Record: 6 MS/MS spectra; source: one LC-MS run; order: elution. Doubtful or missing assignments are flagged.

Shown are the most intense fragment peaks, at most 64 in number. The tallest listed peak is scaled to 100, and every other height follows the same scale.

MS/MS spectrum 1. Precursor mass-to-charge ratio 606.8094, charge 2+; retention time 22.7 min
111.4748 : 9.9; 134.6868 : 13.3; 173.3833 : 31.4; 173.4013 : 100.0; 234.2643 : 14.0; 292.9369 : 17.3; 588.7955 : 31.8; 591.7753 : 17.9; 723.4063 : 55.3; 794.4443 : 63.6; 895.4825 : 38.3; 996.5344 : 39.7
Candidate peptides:
1. DTTTAGAVSVYK [90%]
PTMs: none; Molecular formula: C52H85N13O20; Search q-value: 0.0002; Measured neutral mass: 1211.604 Da; Termini: one end was not made by the enzyme; Residues whose order the peaks leave open: D1-T2, G6-K12
Ions assigned: 723.4063 y(7), 794.4443 y(8), 895.4825 y(9), 996.5344 y(10)

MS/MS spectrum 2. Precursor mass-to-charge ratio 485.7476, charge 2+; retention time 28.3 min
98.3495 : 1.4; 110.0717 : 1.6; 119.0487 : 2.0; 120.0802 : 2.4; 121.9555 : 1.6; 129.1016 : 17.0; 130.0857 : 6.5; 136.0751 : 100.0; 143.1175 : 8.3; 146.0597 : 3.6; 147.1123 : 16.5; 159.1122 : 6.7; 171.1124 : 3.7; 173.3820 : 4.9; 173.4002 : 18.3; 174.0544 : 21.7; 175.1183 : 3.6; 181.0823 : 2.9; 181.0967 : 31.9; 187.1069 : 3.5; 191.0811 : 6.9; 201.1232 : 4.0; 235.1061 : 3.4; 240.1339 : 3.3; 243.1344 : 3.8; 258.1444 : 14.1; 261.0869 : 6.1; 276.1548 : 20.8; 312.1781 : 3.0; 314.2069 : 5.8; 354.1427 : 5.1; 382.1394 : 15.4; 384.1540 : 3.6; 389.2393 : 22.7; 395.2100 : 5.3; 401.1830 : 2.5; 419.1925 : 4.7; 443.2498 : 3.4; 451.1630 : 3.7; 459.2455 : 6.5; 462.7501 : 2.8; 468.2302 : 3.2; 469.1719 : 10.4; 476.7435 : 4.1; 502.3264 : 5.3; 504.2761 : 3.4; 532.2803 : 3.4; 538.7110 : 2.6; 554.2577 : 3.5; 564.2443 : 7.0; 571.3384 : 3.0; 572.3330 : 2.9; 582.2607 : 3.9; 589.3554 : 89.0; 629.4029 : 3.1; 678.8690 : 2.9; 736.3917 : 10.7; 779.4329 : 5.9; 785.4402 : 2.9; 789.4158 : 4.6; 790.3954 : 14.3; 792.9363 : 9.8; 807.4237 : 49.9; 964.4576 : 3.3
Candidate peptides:
1. YW[Dioxidation]SIIEK [90%]
PTMs: dioxidation on W2; Molecular formula: C46H67N9O14; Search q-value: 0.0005; Measured neutral mass: 969.481 Da; Residues whose order the peaks leave open: none
Ions assigned: 129.1016 y(1)-H2O, 130.0857 y(1)-NH3, 136.0751 Imm-Y, 147.1123 y(1), 201.1232 int(SI), 243.1344 int(IE), 258.1444 y(2)-H2O, 276.1548 y(2), 314.2069 int(SII), 354.1427 a(2), 382.1394 b(2), 389.2393 y(3), 395.2100 y(6)-H2O++, 401.1830 int(W[Dioxidation]SI-H2O), 419.1925 int(W[Dioxidation]SI), 443.2498 int(SIIE), 451.1630 b(3)-H2O, 469.1719 b(3), 476.7435 precursor-H2O++, 502.3264 y(4), 532.2803 int(W[Dioxidation]SII), 554.2577 a(4), 564.2443 b(4)-H2O, 572.3330 y(5)-NH3, 582.2607 b(4), 589.3554 y(5), 789.4158 y(6)-H2O, 790.3954 y(6)-NH3, 807.4237 y(6)

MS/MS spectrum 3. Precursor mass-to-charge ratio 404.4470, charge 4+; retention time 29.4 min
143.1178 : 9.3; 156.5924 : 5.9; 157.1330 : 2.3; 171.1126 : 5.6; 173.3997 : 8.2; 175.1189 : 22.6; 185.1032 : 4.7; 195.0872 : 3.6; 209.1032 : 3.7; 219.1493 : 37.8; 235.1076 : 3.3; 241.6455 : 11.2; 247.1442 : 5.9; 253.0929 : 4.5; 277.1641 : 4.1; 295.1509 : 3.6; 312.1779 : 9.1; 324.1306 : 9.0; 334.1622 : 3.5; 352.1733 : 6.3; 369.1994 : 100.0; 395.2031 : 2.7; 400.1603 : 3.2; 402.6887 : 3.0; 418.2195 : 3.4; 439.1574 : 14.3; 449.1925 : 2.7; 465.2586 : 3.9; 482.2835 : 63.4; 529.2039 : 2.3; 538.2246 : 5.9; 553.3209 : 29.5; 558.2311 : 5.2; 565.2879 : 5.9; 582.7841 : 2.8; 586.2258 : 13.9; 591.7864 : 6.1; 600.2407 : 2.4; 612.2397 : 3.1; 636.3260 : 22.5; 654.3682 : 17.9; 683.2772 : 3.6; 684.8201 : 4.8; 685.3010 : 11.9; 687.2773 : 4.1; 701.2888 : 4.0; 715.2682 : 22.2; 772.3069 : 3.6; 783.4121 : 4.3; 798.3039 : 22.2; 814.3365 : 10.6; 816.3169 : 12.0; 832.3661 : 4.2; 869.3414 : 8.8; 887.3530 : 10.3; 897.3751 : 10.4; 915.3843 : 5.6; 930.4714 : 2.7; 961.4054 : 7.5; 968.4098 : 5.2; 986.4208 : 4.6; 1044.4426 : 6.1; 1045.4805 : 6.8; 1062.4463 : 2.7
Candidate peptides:
1. FVDAHDFETALGHR [99%]
PTMs: none; Molecular formula: C72H103N21O22; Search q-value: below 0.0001; Measured neutral mass: 1613.759 Da; Termini: one end was not made by the enzyme; Residues whose order the peaks leave open: F1-V2, D3-A4, H5-D6
Ions assigned: 143.1178 int(LG-CO), 156.5924 y(2)++, 171.1126 int(LG), 175.1189 y(1), 185.1032 y(3)++, 195.0872 int(GH), 209.1032 int(AH), 219.1493 a(2), 241.6455 y(4)++, 247.1442 b(2), 253.0929 int(HD), 277.1641 y(5)++, 295.1509 y(2)-NH3, 312.1779 y(2), 324.1306 int(DAH), 352.1733 y(3)-NH3, 369.1994 y(3), 400.1603 int(HDF), 439.1574 int(DAHD), 465.2586 y(4)-NH3, 482.2835 y(4), 529.2039 int(HDFE), 553.3209 y(5), 582.7841 y(10)-H2O++, 591.7864 y(10)++, 654.3682 y(6), 684.8201 y(12)++, 685.3010 b(6), 783.4121 y(7), 832.3661 b(7), 930.4714 y(8), 961.4054 b(8), 1044.4426 b(9)-H2O, 1062.4463 b(9)

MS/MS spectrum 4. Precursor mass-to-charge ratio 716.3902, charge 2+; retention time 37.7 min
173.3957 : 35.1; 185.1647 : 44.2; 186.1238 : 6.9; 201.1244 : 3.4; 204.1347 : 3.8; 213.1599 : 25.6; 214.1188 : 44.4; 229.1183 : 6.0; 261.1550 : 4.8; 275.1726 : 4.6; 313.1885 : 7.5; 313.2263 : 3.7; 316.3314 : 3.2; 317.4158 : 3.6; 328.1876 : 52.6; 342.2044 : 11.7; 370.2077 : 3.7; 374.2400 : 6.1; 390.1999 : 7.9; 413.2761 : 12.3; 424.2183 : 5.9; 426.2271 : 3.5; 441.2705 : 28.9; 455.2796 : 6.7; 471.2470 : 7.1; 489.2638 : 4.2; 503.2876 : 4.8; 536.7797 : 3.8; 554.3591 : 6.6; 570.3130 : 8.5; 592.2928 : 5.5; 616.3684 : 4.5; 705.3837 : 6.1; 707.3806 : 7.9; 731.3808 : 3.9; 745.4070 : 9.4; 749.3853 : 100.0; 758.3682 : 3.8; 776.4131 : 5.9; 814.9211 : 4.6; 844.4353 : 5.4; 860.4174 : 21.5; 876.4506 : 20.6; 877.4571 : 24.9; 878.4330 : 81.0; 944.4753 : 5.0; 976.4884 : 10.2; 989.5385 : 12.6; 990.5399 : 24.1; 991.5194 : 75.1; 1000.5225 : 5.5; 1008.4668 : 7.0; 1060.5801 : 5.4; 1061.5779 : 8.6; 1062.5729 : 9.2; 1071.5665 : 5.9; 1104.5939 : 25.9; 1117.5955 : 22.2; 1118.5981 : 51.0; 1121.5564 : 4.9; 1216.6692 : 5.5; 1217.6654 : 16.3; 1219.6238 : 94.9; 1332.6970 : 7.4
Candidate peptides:
1. VIDLLEPYVQ[Deamidated]GGK [99%]
PTMs: deamidation on Q10; Molecular formula: C66H106N14O21; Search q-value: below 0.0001; Measured neutral mass: 1430.766 Da; Residues whose order the peaks leave open: P7-Y8, G12-K13
Ions assigned: 185.1647 a(2), 186.1238 y(2)-H2O, 201.1244 int(ID-CO), 204.1347 y(2), 213.1599 b(2), 229.1183 int(ID), 261.1550 y(3), 328.1876 b(3), 342.2044 int(IDL), 390.1999 y(4), 413.2761 a(4), 441.2705 b(4), 471.2470 int(DLLE), 489.2638 y(5), 554.3591 b(5), 707.3806 precursor-H2O++, 749.3853 y(7), 860.4174 y(8)-H2O, 878.4330 y(8), 991.5194 y(9), 1104.5939 y(10), 1219.6238 y(11), 1332.6970 y(12)

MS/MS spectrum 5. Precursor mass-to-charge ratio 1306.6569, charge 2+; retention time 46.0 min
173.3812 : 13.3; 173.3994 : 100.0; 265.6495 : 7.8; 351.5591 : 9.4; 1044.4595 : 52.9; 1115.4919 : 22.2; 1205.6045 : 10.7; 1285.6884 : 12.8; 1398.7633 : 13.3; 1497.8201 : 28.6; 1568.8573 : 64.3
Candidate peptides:
1. LTTDLLDRIDEIVAPGQTIGDDGNA [60%]
Measured neutral mass: 2611.299 Da
Ions assigned: 1044.4595 y(11), 1115.4919 y(12), 1285.6884 b(11), 1398.7633 b(12), 1497.8201 b(13), 1568.8573 b(14)

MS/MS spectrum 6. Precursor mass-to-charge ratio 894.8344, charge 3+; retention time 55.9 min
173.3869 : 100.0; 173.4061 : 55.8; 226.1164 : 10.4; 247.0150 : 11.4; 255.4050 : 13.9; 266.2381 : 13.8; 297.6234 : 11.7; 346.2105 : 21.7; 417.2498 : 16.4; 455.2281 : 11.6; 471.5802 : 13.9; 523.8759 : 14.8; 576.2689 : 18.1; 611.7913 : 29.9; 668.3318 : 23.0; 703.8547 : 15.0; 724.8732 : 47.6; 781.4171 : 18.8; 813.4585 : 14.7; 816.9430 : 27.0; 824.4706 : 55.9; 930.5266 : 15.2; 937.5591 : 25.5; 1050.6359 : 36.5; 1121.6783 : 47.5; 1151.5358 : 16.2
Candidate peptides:
1. ILPGAHQ[Deamidated]LSTGTAEAIALLFFLAAAGK [75%]
Measured neutral mass: 2681.481 Da
Ions assigned: 346.2105 y(4), 417.2498 y(5), 724.8732 b(15)++, 781.4171 b(16)++, 813.4585 b(8)-H2O, 816.9430 b(17)++, 824.4706 y(8), 937.5591 y(9), 1050.6359 y(10), 1121.6783 y(11)

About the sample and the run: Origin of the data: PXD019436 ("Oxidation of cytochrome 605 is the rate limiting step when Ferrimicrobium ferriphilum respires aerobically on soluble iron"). The sample analysed here came from Ferrimicrobium acidiphilum DSM 19497. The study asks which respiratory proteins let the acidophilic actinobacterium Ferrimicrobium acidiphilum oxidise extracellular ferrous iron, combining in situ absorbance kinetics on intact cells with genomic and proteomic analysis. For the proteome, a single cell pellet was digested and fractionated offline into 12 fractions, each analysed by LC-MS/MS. Sample conditions: run type: fraction series; strain: DSM 19497; material: cells; fraction: basic reverse phase fraction 11. The digestion used trypsin. Setup: Orbitrap Fusion, HCD.